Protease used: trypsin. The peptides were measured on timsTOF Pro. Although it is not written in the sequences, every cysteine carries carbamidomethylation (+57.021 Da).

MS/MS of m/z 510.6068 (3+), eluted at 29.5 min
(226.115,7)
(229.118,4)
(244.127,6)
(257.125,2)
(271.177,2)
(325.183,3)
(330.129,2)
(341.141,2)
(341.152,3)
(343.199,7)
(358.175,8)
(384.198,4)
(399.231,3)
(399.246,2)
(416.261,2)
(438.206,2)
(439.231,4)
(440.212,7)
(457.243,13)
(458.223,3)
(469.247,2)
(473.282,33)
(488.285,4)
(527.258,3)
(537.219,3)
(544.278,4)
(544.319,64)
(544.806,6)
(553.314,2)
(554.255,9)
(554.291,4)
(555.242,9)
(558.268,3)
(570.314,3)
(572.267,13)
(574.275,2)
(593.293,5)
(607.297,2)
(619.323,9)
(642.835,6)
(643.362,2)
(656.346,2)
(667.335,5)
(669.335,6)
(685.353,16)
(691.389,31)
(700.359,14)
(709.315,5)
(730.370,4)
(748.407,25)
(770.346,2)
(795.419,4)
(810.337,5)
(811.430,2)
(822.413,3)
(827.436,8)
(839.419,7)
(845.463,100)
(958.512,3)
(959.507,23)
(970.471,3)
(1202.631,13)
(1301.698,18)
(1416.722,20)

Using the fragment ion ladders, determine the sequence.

With m/z 510.6068 and charge 3+, the precursor has a neutral mass of 1528.799 Da.

In the y series, reading runs from the C-terminus and begins at water plus a proton (19.018):
y(n) 416.261: +397.243 = an unread stretch
y(n) 473.282: +57.021 = G
y(n) 544.319: +71.037 = A
y(n) 691.389: +147.070 = F
y(n) 748.407: +57.018 = G
y(n) 845.463: +97.056 = P
y(n) 959.507: +114.044 = N
y(n) 1202.631: +243.124 = tentatively D + K, or R + S, order unknown
y(n) 1301.698: +99.067 = V
y(n) 1416.722: +115.024 = D
From the last y ion up to MH+: 113.08 = L/I

b ladder from the N-terminus, baseline proton = 1.007:
b2 229.118: +228.111 = tentatively D + L/I, or E + V, or M + P, order unknown
b(n) 685.353: +456.235 = an unread stretch
b(n) 839.419: +154.066 = tentatively G + P, order unknown

Together the steps give LDV[243.124]NPGFAG[397.243], with each open stretch written as its mass. I and L are not distinguished.

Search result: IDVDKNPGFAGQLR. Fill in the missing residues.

DK weighs 243.122, for the gap of 243.124.
QLR weighs 397.244, for the gap of 397.243.
The whole peptide comes to 1528.800 Da, against 1528.799 measured.

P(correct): 99%
Interpreted peaks:
* 229.118 = b2
* 244.127 = DK internal
* 257.125 = AGQ internal
* 271.177 = y2-NH3
* 330.129 = DVD internal
* 343.199 = VDK internal
* 358.175 = DKN internal
* 399.231 = y3-NH3
* 416.261 = y3
* 457.243 = VDKN internal
* 458.223 = DVDK internal
* 473.282 = y4
* 544.319 = y5
* 558.268 = PGFAGQ internal
* 642.835 = y12-NH3 2+
* 667.335 = b6-H2O
* 685.353 = b6
* 691.389 = y6
* 700.359 = y13-NH3 2+
* 748.407 = y7
* 811.430 = a8
* 839.419 = b8
* 845.463 = y8
* 959.507 = y9
* 1202.631 = y11
* 1301.698 = y12
* 1416.722 = y13